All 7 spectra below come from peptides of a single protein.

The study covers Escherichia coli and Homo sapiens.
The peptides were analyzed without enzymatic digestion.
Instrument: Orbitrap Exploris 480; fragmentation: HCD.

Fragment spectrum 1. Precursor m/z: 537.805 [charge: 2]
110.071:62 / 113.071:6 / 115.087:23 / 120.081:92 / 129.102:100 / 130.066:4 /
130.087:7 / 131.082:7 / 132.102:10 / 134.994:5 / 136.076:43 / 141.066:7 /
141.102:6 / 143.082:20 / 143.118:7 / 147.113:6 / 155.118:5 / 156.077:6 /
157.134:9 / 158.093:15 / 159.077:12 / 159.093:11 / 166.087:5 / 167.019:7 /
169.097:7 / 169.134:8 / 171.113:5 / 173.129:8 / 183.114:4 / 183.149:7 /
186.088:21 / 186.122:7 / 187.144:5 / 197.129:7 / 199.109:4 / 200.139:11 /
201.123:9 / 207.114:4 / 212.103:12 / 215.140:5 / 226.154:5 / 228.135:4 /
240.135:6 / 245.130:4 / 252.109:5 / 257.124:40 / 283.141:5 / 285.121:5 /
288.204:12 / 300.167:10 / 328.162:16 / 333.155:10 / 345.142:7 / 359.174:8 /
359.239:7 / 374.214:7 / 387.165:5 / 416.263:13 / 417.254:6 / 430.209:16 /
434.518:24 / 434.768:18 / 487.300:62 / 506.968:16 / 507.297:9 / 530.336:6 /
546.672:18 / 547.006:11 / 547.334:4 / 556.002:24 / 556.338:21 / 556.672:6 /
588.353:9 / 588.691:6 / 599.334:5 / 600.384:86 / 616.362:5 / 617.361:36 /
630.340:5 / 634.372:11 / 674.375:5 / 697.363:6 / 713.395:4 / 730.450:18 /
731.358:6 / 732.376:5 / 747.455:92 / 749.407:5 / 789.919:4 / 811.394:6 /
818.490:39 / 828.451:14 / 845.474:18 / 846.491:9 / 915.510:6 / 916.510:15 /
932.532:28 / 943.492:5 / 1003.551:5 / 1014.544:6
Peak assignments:
747.46  y6
120.08  imm(F)
600.38  y5
487.30  y4
257.12  b3
818.49  y7
932.53  y8
115.09  a2
143.08  b2
328.16  b4
416.26  y3
288.20  y2
333.16  NAF internal
132.10  y1
300.17  a4
915.51  y8-17
Sequences that fit:
- AANAFLAQRI (0.99)

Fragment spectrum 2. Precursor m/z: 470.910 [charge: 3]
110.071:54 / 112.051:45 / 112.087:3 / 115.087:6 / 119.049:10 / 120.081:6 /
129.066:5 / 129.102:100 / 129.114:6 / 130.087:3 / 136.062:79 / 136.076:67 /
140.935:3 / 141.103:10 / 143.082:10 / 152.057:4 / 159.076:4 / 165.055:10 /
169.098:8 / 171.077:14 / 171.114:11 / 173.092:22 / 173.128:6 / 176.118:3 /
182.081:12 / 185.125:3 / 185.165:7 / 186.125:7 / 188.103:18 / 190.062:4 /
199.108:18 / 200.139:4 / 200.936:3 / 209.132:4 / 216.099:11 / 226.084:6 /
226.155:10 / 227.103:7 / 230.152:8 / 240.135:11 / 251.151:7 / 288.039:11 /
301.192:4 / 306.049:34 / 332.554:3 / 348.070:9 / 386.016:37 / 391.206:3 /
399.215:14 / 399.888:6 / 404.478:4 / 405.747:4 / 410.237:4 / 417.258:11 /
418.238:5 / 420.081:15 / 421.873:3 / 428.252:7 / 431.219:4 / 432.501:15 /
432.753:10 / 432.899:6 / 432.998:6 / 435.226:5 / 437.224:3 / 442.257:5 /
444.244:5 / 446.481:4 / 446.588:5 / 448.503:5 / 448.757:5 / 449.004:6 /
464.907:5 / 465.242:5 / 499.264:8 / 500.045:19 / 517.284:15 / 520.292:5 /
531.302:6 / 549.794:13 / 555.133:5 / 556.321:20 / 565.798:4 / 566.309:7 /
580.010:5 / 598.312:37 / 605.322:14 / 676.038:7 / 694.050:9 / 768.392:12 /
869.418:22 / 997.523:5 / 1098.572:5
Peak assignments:
136.08  imm(Y)
598.31  y11^2
869.42  y8
188.10  a2
399.22  y11^3
605.32  y6
549.79  y10^2
768.39  y7
417.26  y4
216.10  b2
499.26  y9^2
428.25  TPTK internal
432.90  y12^3
129.11  imm(R)
435.23  y8^2
1098.57  y10
465.24  precursor-17^3
997.52  y9
464.91  precursor-18^3
209.13  y4^2
112.09  imm(R-17)
Sequences that fit:
- NTPTKTYGMGKGR (0.99)

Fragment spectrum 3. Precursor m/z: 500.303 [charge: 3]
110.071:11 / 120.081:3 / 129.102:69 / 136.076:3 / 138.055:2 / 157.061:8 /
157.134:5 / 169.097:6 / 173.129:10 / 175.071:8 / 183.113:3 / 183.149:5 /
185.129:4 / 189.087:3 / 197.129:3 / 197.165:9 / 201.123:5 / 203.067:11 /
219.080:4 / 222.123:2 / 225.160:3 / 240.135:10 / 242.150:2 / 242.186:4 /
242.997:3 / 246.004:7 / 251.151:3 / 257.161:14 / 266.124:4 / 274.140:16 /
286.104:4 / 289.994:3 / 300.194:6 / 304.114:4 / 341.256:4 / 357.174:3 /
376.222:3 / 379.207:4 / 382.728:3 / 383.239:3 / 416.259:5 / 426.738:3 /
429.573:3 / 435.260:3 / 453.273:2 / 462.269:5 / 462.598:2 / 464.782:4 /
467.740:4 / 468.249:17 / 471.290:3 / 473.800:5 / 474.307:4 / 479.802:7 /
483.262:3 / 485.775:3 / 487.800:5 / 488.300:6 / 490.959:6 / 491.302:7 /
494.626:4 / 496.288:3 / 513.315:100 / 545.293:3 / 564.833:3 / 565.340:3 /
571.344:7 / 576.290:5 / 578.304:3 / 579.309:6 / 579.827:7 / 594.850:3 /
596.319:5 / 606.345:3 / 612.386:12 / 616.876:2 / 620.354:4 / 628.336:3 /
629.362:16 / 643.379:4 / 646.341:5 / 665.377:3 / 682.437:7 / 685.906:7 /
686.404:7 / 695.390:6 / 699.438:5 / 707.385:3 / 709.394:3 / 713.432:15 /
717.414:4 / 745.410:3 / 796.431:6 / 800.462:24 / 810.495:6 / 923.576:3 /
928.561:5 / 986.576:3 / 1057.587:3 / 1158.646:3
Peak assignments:
513.32  y5
800.46  y8
629.36  y12^2
713.43  y7
257.16  y5^2
612.39  y6
686.40  y13^2 13C
579.83  y11^2
571.34  b5
685.91  y13^2
416.26  y4
699.44  b6
928.56  y9
620.35  y12-18^2
341.26  b3
494.63  precursor-17^3
242.19  b2
464.78  y9^2
1158.65  y11
225.16  b2-17
435.26  b8-18^2
496.29  y5-17
986.58  b9
1057.59  y10
Sequences that fit:
- KIVTEKSTVPVRAA (0.99)

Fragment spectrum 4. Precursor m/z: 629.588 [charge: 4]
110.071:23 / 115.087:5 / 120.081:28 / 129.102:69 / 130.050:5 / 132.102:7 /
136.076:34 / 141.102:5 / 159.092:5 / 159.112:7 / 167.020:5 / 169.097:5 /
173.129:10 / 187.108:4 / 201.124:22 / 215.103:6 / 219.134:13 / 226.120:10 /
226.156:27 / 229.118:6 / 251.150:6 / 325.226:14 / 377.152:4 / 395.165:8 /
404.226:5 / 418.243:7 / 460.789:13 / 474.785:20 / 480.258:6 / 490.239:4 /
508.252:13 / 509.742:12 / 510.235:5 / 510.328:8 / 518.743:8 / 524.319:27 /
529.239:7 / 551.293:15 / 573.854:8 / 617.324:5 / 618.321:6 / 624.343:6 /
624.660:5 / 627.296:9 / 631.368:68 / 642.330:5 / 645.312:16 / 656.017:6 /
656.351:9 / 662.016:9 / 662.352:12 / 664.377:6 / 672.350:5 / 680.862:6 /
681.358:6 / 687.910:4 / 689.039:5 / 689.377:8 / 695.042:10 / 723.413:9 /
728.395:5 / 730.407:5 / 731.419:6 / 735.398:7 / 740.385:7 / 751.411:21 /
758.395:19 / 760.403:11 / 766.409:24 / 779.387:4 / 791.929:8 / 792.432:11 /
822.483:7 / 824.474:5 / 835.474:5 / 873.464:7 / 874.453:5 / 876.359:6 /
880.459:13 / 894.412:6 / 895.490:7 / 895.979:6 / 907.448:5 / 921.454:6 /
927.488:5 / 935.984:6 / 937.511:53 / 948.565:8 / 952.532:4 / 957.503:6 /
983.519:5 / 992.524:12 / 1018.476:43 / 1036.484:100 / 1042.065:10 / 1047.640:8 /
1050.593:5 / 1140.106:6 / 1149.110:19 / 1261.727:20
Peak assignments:
1036.48  b9
1018.48  b9-18
136.08  imm(Y)
766.41  b20^3
110.07  imm(H)
201.12  y2-18
1149.11  b20^2
758.40  b7
645.31  b6
325.23  PKV internal
508.25  b5
219.13  y2
509.74  b9-18^2
662.35  b17^3 13C
992.52  b17^2
1042.07  b18^2
695.04  b18^3
627.30  b6-18
723.41  PREQIV internal
662.02  b17^3
518.74  b9^2
395.17  b4
529.24  HIYD internal
740.39  b7-18
921.45  b8
1140.11  b20-18^2
624.34  y16^3
681.36  b12^2 13C
680.86  b12^2
731.42  y13-18^2
480.26  a5
935.98  b16^2
983.52  b17-18^2
927.49  y16-17^2
672.35  b12-17^2
377.15  b4-18
490.24  b5-18
Sequences that fit:
- EGAHLHIYDPKVPREQIVVDLS (0.99)

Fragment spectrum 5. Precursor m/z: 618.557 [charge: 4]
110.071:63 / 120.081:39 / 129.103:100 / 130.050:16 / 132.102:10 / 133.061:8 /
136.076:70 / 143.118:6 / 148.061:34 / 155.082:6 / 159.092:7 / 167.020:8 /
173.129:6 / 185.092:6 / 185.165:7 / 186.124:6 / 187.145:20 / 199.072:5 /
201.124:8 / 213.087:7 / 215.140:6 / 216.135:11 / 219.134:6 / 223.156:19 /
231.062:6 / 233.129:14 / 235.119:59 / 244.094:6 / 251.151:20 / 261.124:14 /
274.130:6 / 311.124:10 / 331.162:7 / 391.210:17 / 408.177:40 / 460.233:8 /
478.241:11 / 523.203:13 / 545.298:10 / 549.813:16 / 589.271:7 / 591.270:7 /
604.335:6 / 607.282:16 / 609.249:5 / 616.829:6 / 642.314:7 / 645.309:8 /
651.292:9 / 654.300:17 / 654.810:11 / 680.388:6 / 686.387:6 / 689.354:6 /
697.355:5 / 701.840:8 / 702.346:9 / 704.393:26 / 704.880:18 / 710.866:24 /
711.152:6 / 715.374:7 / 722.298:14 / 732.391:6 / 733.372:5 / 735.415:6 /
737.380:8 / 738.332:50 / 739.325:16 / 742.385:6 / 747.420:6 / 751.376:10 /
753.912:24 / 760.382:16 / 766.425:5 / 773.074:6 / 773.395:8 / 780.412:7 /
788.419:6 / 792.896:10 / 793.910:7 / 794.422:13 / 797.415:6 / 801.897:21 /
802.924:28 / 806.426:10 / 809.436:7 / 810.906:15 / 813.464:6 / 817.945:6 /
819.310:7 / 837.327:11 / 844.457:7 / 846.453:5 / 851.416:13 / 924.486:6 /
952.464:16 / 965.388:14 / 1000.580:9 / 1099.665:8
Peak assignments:
136.08  imm(Y)
110.07  imm(H)
235.12  b2
738.33  y6
408.18  y3
148.06  y1
753.91  y13^2
801.90  b15-18^2
187.15  TI-28 internal
654.30  b12^2
391.21  b4
130.05  y1-18
760.38  b14^2
607.28  b6
952.46  y8
810.91  b15^2
233.13  PY-28 internal
965.39  b9
261.12  PY internal
851.42  y7
523.20  y4
837.33  b8
478.24  b5
216.14  SK internal
751.38  b14-18^2
311.12  y2
651.29  y5
702.35  b13-18^2 13C
460.23  b5-18
201.12  VT internal
701.84  b13-18^2
213.09  DP internal
331.16  SKD internal
589.27  b6-18
809.44  y14-17^2
173.13  VT-28 internal
274.13  b3-18
817.95  y14^2
155.08  PG internal
231.06  DD internal
244.09  DQ internal
185.09  DP-28 internal
215.14  TI internal
Sequences that fit:
- HPGVSEDDQVSRLVTISKDPYE (0.99)

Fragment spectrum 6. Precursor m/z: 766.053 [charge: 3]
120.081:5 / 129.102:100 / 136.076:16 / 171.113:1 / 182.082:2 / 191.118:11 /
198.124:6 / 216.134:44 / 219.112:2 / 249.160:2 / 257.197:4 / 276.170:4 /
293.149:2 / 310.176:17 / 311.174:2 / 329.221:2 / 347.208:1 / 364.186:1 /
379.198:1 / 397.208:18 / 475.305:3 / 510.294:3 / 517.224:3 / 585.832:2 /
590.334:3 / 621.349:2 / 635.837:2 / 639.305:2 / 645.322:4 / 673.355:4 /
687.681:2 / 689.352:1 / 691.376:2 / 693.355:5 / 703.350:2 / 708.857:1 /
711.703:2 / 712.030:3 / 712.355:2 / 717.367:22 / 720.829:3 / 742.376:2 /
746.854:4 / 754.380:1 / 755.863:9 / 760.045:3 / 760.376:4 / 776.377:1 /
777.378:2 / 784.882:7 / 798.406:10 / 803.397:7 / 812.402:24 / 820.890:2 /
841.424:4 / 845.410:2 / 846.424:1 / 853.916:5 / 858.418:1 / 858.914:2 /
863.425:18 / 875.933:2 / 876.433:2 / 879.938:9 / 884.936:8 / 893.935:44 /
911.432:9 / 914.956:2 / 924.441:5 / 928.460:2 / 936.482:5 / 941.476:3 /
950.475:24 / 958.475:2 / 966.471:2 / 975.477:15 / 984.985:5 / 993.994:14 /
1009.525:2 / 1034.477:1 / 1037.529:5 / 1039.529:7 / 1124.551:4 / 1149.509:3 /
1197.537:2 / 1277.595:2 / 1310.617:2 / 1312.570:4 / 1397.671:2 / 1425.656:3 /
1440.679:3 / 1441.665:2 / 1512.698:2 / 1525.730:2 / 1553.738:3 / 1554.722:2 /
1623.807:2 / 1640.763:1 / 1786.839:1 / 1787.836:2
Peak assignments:
216.13  SK internal
893.94  b16^2
812.40  b15^2
950.48  b17^2
717.37  y12^2
397.21  y3
863.43  b8
310.18  y2
136.08  imm(Y)
975.48  y17^2
993.99  b18^2
191.12  a2
911.43  y16^2
755.86  b14^2
884.94  b16-18^2
803.40  y14^2
1039.53  y18^2
198.12  SK-18 internal
120.08  imm(F)
693.36  y18^3
984.99  b18-18^2
853.92  y15^2
746.85  b14-18^2
760.38  precursor-17^3
276.17  FK internal
257.20  KK internal
673.36  y5
590.33  b5
510.29  y4
475.31  b4
941.48  b17-18^2
760.05  precursor-18^3
293.15  y2-17
742.38  y19^3
182.08  y1
712.36  b13^2
1623.81  b15
219.11  b2
845.41  b8-18
329.22  ISK internal
691.38  b6
966.47  y17-18^2
347.21  b3
708.86  y12-17^2
379.20  y3-18
364.19  SIY internal
Sequences that fit:
- AFKKDTGDTRESSSIYISKY (0.99)

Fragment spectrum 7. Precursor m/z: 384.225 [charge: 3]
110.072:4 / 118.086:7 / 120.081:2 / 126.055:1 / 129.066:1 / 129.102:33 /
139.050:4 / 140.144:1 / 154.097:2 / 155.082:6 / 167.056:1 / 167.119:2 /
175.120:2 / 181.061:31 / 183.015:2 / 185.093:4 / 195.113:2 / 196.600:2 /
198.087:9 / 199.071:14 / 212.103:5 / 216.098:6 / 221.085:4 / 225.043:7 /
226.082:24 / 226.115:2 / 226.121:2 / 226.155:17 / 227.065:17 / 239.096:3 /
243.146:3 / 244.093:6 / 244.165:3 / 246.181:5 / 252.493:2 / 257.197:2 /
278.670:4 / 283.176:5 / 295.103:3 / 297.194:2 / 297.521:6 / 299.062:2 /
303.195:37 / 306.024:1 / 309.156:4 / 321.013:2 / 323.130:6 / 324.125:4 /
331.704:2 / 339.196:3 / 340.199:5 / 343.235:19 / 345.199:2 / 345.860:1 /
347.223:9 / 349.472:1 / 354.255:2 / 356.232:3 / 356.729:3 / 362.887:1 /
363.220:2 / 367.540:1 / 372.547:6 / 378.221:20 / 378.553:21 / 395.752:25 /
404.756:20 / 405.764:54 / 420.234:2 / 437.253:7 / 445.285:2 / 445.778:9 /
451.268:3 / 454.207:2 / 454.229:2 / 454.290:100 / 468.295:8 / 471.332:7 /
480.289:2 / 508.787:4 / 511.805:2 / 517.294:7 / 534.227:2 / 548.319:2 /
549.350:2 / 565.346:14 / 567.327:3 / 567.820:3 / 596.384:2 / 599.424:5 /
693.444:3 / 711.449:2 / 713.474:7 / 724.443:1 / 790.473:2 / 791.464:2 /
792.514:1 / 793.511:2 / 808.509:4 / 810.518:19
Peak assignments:
454.29  y8^2
405.76  y7^2
303.20  y8^3
226.08  b2-18
378.55  precursor-17^3
378.22  precursor-18^3
343.24  y3
810.52  y7
226.16  KP internal
227.07  b2-17
565.35  PPNKK internal
445.78  y8-17^2
468.30  PNKK internal
713.47  y6
471.33  y4
118.09  y1
517.29  b9^2
437.25  PPNK internal
244.09  b2
216.10  a2
246.18  y2
212.10  PN internal
340.20  PNK internal
599.42  y5
309.16  PPN internal
693.44  PNKKPK internal
243.15  NK internal
511.81  y9^2
534.23  b5-18
167.12  PP-28 internal
257.20  KK internal
195.11  PP internal
Sequences that fit:
- QDPPNKKPKV (0.99)

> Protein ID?
UDP-glucose 6-dehydrogenase (UGDH, O60701, Homo sapiens).

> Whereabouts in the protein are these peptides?
NTPTKTYGMGKGR (90-102), KIVTEKSTVPVRAA (124-137), AANAFLAQRI (222-231), AFKKDTGDTRESSSIYISKY (337-356), EGAHLHIYDPKVPREQIVVDLS (360-381), HPGVSEDDQVSRLVTISKDPYE (382-403), QDPPNKKPKV (485-494).

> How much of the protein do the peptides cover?
111 of its 494 residues (22%).